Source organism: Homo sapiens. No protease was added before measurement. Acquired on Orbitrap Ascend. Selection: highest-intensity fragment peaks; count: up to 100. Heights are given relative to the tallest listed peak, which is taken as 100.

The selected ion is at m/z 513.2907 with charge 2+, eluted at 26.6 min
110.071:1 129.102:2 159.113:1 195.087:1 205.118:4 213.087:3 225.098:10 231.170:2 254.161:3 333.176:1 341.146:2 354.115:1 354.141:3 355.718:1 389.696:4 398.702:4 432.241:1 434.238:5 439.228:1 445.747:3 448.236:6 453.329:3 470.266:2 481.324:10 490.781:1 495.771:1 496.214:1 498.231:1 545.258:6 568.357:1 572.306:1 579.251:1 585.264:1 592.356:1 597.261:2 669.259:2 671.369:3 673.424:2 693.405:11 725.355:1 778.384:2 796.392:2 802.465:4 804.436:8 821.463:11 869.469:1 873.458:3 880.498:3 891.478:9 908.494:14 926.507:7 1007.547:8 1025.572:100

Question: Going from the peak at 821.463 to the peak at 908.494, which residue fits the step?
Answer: The observed gap, 87.031, agrees with the residue mass of serine (S), 87.032.

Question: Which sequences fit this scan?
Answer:
* RPKVPDQSV (confidence 0.99)

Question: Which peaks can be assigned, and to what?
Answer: {"y2+": 205.118, "b2+": 254.161, "y3+": 333.176, "PDQ internal": 341.146, "b8-H2O++": 445.747, "a4+": 453.329, "b4+": 481.324, "y5+": 545.258, "b6+": 693.405, "b7-NH3+": 804.436, "b7+": 821.463, "y8+": 869.469, "a8+": 880.498, "b8+": 908.494, "precursor+": 1025.572}
Likely interfering peptide: SHEAATKAVL (2+), giving b2+ 225.098, y2+ 231.170, b3+ 354.141, b5+ 496.214, b6+ 597.261, y7+ 673.424, b7+ 725.355, b8+ 796.392, y8+ 802.465